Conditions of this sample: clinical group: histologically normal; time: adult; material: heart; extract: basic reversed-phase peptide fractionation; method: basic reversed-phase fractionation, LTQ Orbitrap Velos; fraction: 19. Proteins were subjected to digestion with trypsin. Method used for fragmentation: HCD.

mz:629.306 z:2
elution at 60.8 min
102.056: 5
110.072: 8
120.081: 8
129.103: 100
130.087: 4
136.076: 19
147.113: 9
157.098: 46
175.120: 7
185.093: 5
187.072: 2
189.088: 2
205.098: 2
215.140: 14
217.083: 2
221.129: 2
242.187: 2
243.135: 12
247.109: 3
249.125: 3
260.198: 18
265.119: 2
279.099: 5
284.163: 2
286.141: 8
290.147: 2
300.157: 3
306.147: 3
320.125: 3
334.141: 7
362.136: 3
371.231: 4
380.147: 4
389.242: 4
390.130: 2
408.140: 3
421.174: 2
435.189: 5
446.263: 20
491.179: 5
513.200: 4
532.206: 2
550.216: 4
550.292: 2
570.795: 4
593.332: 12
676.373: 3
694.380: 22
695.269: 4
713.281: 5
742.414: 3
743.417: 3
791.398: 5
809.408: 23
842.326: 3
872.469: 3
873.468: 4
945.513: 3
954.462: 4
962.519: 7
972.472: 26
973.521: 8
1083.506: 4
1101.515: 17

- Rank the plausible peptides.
  (+43.01)-IEYDTFGELK 99%

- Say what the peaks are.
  {"y1 +K": 147.11, "y2 +L": 260.20, "y3 +E": 389.24, "y4 +G": 446.26, "y5 +F": 593.33, "y6 +T": 694.38, "y7 +D": 809.41, "y8 +Y": 972.47, "y9 +E": 1101.52, "b1 +(+43.01)-I": 157.10, "b2 +E": 286.14, "y1-NH3": 130.09, "y2-H2O": 242.19, "y3-H2O": 371.23, "y6-H2O": 676.37, "y7-H2O": 791.40, "y8-H2O": 954.46, "y9-H2O": 1083.51, "a1": 129.10, "internal GE": 187.07, "internal DT-CO": 189.09, "internal FG": 205.10, "internal EL-CO": 215.14, "internal DT": 217.08, "internal TF-CO": 221.13, "internal EL": 243.14, "internal TF": 249.13, "internal YD": 279.10, "internal GEL": 300.16, "internal TFG": 306.15, "internal FGE": 334.14, "internal YDT-H2O": 362.14, "internal YDT": 380.15, "internal EYD-H2O": 390.13, "internal EYD": 408.14, "internal DTFG": 421.17, "internal TFGE": 435.19, "immonium E": 102.06, "immonium F": 120.08, "immonium Y": 136.08}

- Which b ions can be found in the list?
  b1 and b2.

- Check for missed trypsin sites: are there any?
  None present.

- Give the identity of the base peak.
  m/z: 129.103 | Ion: a1 | Description: the first residue (I), charge 1+, minus CO

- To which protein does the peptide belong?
  Fumarate hydratase, mitochondrial (FH, P07954), residues 52 to 61.